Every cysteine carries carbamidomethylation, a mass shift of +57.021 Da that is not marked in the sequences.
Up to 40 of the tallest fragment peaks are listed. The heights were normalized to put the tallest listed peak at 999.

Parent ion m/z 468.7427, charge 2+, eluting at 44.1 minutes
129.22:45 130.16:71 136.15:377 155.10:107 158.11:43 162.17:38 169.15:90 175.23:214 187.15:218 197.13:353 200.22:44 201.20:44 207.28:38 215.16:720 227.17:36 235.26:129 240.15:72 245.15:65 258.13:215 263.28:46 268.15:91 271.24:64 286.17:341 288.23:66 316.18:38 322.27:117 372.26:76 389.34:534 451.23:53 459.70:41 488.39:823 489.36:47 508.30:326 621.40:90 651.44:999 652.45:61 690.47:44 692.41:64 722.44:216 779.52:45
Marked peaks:
- y1, 175.23
- y2, 288.23
- y3, 389.34
- y4, 488.39
- y5, 651.44
- y6, 722.44
- y7, 779.52
- b1, 158.11
- b2, 215.16
- b3, 286.17
- y2-NH3, 271.24
- y3-NH3, 372.26
- b2-H2O, 197.13
- b3-H2O, 268.15
- a1, 130.16
- a2, 187.15
- a3, 258.13
- a6, 621.40
- Imm-Y, 136.15
- y4 M+1, 489.36
- y5 M+1, 652.45
Proposed sequence: [Acetyl]-DGAYVTLR (80%)

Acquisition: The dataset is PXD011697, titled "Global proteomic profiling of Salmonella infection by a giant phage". Experimental condition: organism: Salmonella enterica serovar Typhimurium; material: cells; medium: M9CA medium with glucose. Digestion enzyme: trypsin. The data come from Orbitrap Fusion Lumos. Low-resolution MS/MS; allow 0.5 m/z on fragment masses.